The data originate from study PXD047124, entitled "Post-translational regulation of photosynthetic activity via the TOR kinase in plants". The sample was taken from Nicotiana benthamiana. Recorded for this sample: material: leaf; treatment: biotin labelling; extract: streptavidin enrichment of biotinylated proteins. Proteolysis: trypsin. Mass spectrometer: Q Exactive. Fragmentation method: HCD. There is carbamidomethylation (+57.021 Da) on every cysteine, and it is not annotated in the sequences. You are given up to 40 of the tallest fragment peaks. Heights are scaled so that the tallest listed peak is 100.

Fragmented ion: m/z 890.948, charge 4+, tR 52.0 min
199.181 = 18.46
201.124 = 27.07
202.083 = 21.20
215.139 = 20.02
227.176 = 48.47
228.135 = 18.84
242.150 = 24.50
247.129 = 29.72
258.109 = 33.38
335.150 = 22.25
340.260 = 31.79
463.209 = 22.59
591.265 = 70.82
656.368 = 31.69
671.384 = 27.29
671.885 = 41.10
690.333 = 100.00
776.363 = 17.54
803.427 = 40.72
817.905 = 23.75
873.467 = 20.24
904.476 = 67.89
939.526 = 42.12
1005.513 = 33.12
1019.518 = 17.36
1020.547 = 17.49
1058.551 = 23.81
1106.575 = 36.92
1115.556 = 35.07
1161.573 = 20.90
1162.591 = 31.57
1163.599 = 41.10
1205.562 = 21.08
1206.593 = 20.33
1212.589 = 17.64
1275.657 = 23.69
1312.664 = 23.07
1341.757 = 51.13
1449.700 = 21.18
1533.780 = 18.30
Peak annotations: 199.18 [internal LL-CO]; 201.12 [internal TV]; 202.08 [b2]; 215.14 [internal LT]; 227.18 [internal LL]; 228.14 [internal VQ]; 242.15 [internal LQ]; 335.15 [y2]; 463.21 [y3]; 591.27 [y4]; 656.37 [b6]; 690.33 [y5]; 803.43 [y6]; 904.48 [y7]; 939.53 [b9-H2O]; 1005.51 [y8]; 1106.58 [y9]; 1115.56 [y19++]; 1449.70 [y12]
Candidate sequences:
1. NSVELLTTVLSSSPQQDALQDDLTTTLVQQCR: 90%
Modified residues: only the fixed ones
Chemical formula: C148H250N42O57S
Share of listed intensity explained: 56%
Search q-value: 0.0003
From protein: TOM1-like protein 2 (LOC107817777, A0A1S4CDB0)
Order not shown by the fragments: N1-S2, V3-L6, T7-S13, P14-Q20, D21-L23, C31-R32